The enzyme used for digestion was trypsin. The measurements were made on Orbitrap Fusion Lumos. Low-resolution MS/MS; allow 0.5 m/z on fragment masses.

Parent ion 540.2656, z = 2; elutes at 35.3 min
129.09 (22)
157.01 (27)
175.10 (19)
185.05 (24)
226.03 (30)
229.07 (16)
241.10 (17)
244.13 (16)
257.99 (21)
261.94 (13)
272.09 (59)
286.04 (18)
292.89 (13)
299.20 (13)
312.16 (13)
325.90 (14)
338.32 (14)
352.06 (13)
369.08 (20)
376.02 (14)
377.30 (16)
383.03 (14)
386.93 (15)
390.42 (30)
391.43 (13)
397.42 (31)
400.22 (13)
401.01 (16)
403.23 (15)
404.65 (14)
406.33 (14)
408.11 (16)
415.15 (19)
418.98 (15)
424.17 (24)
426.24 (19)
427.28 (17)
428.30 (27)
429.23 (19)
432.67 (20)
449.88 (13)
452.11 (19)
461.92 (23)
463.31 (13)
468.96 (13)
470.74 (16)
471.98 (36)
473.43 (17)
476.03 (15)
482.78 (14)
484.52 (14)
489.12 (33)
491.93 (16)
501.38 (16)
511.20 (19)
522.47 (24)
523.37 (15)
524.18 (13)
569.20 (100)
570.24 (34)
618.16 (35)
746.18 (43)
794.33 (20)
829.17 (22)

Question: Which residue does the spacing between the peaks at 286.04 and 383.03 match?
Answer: The observed gap, 96.99, agrees with the residue mass of proline (P), 97.05.

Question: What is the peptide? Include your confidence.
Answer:
* GGGGGPQPAEPR	very high

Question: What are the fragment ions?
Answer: 175.10 y(1), 272.09 y(2), 401.01 y(3), 471.98 y(4), 569.20 y(5), 794.33 y(7), 229.07 b(4), 286.04 b(5), 383.03 b(6), 511.20 b(7), 157.01 y(1)-H2O, 257.99 a(5), 570.24 y(5) iso1

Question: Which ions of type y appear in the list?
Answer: y1, y2, y3, y4, y5 and y7.

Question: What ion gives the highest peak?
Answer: m/z 569.20 is y(5): the last 5 residues (PAEPR), charge 1+.

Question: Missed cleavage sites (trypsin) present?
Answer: No, none.

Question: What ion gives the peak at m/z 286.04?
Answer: The annotation at m/z 286.04 is b(5), which stands for the first 5 residues (GGGGG), charge 1+.